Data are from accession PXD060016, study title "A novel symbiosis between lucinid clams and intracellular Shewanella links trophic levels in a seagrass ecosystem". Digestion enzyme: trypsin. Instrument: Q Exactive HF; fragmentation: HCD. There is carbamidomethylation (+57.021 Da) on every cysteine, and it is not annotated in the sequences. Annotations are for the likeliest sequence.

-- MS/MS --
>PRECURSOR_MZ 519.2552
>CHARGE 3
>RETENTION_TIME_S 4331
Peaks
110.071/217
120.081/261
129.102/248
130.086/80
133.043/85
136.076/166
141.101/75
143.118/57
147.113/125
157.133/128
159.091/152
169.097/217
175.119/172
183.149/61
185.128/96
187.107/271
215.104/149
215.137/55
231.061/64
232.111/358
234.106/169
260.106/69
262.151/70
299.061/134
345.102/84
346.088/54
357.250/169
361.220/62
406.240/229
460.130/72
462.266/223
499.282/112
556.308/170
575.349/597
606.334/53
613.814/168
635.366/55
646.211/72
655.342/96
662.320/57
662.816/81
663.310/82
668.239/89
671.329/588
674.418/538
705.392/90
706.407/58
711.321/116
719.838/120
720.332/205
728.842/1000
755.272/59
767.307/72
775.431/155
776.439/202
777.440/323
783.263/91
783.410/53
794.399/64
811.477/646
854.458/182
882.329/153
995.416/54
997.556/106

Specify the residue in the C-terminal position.
Arginine, i.e. R.

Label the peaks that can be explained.
y1 +R (175.119), y2 +S (262.151), y3 +V (361.220), y4 +T (462.266), y5 +L (575.349), y6 +V (674.418), y7 +H (811.477), y7++ (406.240), y8 +W (997.556), y8++ (499.282), y9++ +N (556.308), y10++ +D (613.814), y11++ +D (671.329), y12++ +D (728.842), b2 +VD (215.104), b7 (882.329), y11-H2O++ (662.320), y11-NH3++ (662.816), y12-H2O++ (719.838), y12-NH3++ (720.332), a2 (187.107), internal LT (215.137), internal DD (231.061), internal DDN (345.102), internal DDD (346.088), internal DDDN (460.130), imm. H (110.071), imm. W (159.091)

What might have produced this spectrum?
VDDDNWHVLTVSR, probability 99%

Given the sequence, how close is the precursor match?
The calculated m/z equals 519.2548; accordingly, the error equals +0.7 ppm.

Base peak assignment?
The m/z 728.842 peak is y12++, meaning the last 12 residues (DDDNWHVLTVSR), charge 2+.